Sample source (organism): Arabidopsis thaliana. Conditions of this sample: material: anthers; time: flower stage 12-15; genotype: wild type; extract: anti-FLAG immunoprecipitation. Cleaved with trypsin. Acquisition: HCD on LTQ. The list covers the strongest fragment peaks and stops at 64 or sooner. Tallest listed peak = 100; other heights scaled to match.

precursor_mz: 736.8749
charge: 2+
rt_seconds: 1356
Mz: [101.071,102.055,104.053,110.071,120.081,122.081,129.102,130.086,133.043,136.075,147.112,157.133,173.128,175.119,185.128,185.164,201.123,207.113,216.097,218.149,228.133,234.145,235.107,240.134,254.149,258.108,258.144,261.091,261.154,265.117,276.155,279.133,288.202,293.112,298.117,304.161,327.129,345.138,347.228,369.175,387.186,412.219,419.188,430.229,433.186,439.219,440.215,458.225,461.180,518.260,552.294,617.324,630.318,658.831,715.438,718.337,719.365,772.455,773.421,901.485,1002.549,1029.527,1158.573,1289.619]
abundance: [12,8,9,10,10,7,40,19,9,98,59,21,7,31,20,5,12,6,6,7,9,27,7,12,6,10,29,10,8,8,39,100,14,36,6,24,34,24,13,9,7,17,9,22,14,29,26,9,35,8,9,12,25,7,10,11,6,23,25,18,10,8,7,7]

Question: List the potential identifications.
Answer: VGGPC[Carbamidomethyl]TEGPGTIISK [high, 99%]

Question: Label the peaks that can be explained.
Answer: [(147.112, "y_1"), (129.102, "a_2"), (234.145, "y_2"), (630.318, "y_12^2+"), (772.455, "y_8"), (130.086, "y_1-17"), (347.228, "y_3"), (715.438, "y_7"), (1002.549, "y_10"), (133.043, "imm. C(cam)"), (102.055, "imm. E"), (658.831, "y_13^2+")]

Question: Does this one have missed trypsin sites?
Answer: No, none.

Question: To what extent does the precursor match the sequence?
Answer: The mass error is +0.8 ppm, as the calculated m/z is 736.8743.